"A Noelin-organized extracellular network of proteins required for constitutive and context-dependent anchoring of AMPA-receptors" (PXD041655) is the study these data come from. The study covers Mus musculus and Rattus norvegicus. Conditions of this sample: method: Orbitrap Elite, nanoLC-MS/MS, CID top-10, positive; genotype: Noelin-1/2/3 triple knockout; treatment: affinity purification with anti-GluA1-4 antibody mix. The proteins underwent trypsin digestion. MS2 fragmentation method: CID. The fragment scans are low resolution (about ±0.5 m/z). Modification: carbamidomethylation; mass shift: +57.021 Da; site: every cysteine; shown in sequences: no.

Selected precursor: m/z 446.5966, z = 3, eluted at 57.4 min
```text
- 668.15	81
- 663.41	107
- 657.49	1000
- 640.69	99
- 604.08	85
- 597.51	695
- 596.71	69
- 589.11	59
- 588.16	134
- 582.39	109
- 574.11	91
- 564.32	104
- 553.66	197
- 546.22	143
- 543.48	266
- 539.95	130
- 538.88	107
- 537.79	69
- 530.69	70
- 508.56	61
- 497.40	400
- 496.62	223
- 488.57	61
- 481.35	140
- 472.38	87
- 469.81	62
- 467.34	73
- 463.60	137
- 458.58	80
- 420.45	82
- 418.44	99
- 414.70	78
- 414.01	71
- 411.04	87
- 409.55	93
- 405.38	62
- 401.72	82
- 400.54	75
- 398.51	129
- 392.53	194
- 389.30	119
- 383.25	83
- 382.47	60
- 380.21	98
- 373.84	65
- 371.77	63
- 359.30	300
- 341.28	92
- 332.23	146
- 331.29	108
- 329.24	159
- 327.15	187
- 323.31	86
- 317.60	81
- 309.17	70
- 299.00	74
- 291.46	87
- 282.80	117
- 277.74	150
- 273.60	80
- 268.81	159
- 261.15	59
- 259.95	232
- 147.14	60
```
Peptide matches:
1. GSSLGT(-h2o)PVNLAVLK (prob. 75%)
2. GSS(-h2o)LGTPVNLAVLK (prob. 10%)
Annotation (first sequence): y1 (147.14), b8++ or y3-H2O (341.28), y3 (359.30), b9++ (398.51), b6-H2O (467.34), y10++ (497.40), b12++ (539.95), y5 (543.48), b7-H2O (564.32), b7 (582.39), y12++ (597.51), y6 (657.49), b8-H2O (663.41)